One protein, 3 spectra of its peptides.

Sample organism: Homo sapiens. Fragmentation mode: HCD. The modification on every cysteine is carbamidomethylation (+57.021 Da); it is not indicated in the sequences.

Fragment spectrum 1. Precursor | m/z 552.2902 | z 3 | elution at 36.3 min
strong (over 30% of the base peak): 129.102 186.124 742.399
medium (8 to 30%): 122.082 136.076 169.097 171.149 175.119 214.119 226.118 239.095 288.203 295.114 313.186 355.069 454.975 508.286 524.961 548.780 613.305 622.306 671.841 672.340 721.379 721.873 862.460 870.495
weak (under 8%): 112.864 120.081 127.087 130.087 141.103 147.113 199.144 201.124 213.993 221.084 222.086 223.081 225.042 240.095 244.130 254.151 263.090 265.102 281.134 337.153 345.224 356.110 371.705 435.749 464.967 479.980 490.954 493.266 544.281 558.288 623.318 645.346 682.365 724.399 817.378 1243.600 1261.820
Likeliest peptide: NVVVEEDKPHYGLR
Assignment confidence: 99%
Could also be: none close
Ion assignments: 175.119 y1; 288.203 y2; 345.224 y3; 508.286 y4; 645.346 y5; 742.399 y6; 371.705 y6^2; 870.495 y7; 435.749 y7^2; 493.266 y8^2; 1243.600 y10; 622.306 y10^2; 671.841 y11^2; 721.379 y12^2; 214.119 b2; 313.186 b3; 548.780 y9-H2O^2; 613.305 y10-H2O^2; 186.124 a2; 171.149 int. VV-CO; 199.144 int. VV; 244.130 int. DK; 136.076 imm. Y; 672.340 y11^2 isotope

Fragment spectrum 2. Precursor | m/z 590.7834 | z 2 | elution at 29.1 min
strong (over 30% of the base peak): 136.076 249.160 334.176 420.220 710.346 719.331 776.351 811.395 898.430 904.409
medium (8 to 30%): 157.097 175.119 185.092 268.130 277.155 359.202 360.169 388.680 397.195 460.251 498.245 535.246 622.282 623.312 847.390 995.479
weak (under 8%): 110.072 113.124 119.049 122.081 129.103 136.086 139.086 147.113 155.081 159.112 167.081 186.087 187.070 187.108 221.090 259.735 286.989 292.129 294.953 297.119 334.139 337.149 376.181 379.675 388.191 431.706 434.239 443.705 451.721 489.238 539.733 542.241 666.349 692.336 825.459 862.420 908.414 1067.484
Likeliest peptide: LYGAGPSDSGTR
Assignment confidence: 99%
Could also be: none close
Ion assignments: 175.119 y1; 420.220 y4; 535.246 y5; 622.282 y6; 719.331 y7; 360.169 y7^2; 776.351 y8; 388.680 y8^2; 847.390 y9; 904.409 y10; 1067.484 y11; 277.155 b2; 334.176 b3; 379.675 y8-H2O^2; 443.705 y10-H2O^2; 249.160 a2; 155.081 int. GP; 157.097 int. PS-CO; 167.081 int. PS-H2O; 185.092 int. PS; 186.087 int. GAG; 221.090 int. YG; 292.129 int. YGA; 136.076 imm. Y

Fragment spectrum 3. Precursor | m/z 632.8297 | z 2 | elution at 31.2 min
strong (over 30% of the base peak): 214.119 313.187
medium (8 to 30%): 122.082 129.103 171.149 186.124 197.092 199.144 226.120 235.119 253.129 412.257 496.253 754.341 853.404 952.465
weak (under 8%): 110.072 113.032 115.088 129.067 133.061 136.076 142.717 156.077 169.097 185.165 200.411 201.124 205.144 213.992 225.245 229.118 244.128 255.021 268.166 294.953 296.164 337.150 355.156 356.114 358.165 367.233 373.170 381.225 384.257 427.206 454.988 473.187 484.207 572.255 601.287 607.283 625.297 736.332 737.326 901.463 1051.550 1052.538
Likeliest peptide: VNVVVEEDKPH
Assignment confidence: 99%
Could also be: none close
Ion assignments: 156.077 y1; 253.129 y2; 381.225 y3; 496.253 y4; 625.297 y5; 754.341 y6; 853.404 y7; 427.206 y7^2; 952.465 y8; 1051.550 y9; 214.119 b2; 313.187 b3; 412.257 b4; 235.119 y2-H2O; 607.283 y5-H2O; 736.332 y6-H2O; 197.092 b2-NH3; 296.164 b3-NH3; 186.124 a2; 171.149 int. VV-CO; 199.144 int. VV; 201.124 int. VE-CO; 229.118 int. VE; 244.128 int. DK; 373.170 int. EDK; 473.187 int. VEED; 110.072 imm. H

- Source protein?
  Cancer/testis antigen 55 (CT55, Q8WUE5).

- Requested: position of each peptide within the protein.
  VNVVVEEDKPH (76-86), NVVVEEDKPHYGLR (77-90), LYGAGPSDSGTR (101-112).

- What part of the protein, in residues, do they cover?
  Coverage 10% (27/264 residues).